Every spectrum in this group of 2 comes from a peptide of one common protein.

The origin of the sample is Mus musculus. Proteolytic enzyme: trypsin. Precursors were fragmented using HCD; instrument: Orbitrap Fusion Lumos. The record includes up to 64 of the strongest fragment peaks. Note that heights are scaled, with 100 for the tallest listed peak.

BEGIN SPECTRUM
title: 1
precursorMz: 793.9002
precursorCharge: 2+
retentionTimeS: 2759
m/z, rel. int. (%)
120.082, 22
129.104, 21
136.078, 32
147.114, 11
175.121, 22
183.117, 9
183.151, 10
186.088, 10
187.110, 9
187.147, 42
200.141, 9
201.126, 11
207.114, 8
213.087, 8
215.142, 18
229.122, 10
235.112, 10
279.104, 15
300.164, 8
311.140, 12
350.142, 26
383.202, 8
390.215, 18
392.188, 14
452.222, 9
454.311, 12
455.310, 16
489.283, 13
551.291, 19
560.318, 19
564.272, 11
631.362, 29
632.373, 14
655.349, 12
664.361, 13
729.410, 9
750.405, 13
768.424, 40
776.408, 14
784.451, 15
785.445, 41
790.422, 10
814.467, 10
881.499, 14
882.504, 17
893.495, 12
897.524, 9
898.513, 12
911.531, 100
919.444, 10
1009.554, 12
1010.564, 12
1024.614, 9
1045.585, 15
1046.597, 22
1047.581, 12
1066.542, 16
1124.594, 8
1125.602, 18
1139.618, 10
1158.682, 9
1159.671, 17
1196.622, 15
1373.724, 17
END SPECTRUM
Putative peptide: YDLADQLHAAVGASR
ID confidence: 99%
Lower-ranked matches: none
Peak assignments:
  768.424 y8
  136.078 imm. Y
  631.362 y7
  175.121 y1
  560.318 y6
  390.215 y4
  279.104 b2
  881.499 y9
  392.188 b3
  750.405 y8-18
  489.283 y5
  1010.564 y10 13C
  1009.554 y10
  1124.594 y11

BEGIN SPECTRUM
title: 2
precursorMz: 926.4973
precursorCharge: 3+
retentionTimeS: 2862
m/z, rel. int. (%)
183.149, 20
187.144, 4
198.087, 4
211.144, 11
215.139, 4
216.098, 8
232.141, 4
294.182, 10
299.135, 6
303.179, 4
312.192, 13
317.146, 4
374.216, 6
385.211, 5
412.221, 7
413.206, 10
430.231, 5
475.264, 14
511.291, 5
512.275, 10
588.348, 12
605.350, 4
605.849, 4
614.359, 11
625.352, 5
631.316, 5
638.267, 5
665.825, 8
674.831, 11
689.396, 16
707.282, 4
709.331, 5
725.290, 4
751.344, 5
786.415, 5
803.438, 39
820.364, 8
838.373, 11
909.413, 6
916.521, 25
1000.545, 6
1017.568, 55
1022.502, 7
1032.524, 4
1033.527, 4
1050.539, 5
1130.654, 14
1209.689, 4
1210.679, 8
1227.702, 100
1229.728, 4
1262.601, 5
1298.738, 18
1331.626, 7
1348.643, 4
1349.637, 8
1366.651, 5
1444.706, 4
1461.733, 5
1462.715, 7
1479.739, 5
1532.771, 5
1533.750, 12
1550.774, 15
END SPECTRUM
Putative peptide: QSTLVIAEHANDSLAPITLNTITAAGR
ID confidence: 99%
Lower-ranked matches: none
Peak assignments:
  1227.702 y12
  1017.568 y10
  803.438 y8
  916.521 y9
  183.149 PI-28 internal
  1298.738 y13
  689.396 y7
  1550.774 b15
  1130.654 y11
  475.264 y5
  312.192 PIT internal
  1533.750 b15-17
  588.348 y6
  211.144 PI internal
  674.831 b13-18^2
  614.359 y12^2
  413.206 b4-17
  512.275 b5-17
  294.182 PIT-18 internal
  216.098 b2
  1349.637 b13-17
  1210.679 y12-17
  412.221 b4-18
  1462.715 b14-17
  1000.545 y10-17
  299.135 b3-18
  374.216 y4
  430.231 b4
  786.415 y8-17
  1461.733 b14-18
  1479.739 b14
  631.316 b12-18^2
  1366.651 b13
  511.291 b5-18
  1262.601 b12-17
  625.352 b6-17
  1532.771 b15-18
  1348.643 b13-18
  1033.527 b10-17
  215.139 TL internal
  317.146 b3
  303.179 y3
  198.087 b2-18
  187.144 TL-28 internal
  605.849 y12-17^2
  232.141 y2
  1209.689 y12-18
  605.350 y12-18^2

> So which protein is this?
Electron transfer flavoprotein subunit alpha, mitochondrial (Etfa, Q99LC5).

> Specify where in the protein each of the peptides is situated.
QSTLVIAEHANDSLAPITLNTITAAGR (20-46), YDLADQLHAAVGASR (235-249).

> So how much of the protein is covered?
Of the 333 residues in the protein, the peptides cover 42, or 13%.